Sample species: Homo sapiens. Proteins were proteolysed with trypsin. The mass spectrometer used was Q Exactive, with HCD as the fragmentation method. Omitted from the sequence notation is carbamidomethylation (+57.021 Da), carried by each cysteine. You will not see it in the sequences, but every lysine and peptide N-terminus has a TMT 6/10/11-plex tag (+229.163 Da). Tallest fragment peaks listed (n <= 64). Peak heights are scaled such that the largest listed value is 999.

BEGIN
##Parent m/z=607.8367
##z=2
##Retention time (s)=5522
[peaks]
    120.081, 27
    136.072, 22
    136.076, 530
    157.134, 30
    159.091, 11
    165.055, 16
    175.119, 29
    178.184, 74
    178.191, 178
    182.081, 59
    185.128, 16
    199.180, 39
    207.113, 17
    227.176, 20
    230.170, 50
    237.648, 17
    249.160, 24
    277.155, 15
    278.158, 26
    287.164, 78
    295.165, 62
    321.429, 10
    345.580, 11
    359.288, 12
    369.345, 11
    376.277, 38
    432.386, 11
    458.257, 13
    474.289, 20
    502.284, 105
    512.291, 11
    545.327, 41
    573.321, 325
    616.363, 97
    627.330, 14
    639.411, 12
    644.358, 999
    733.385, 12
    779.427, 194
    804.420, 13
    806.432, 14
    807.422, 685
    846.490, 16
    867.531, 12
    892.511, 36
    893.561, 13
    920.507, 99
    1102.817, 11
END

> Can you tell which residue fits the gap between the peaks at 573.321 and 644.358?
Difference 71.037, in line with alanine (A) (residue mass 71.037).

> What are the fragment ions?
y1 +Y 182.081
y2 +L 295.165
b3 +GNT 502.284
b4 +A 573.321
b5 +A 644.358
b6 +Y 807.422
b7 +L 920.507
y2-18 277.155
b5-17 627.330
a3 474.289
a4 545.327
a5 616.363
a6 779.427
a7 892.511
internal LL-28 199.180
internal LL 227.176
imm Y 136.076
cleaved tag 230.170

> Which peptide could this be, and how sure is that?
GNTAAYLLY (99%)

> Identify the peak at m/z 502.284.
Peak at m/z 502.284, assigned b3: the first 3 residues (GNT), charge 1+.

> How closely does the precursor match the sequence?
The calculated m/z is 607.8346, so the error is +3.5 ppm.

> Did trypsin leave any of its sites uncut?
Missed sites: 0.

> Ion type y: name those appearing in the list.
y1 and y2.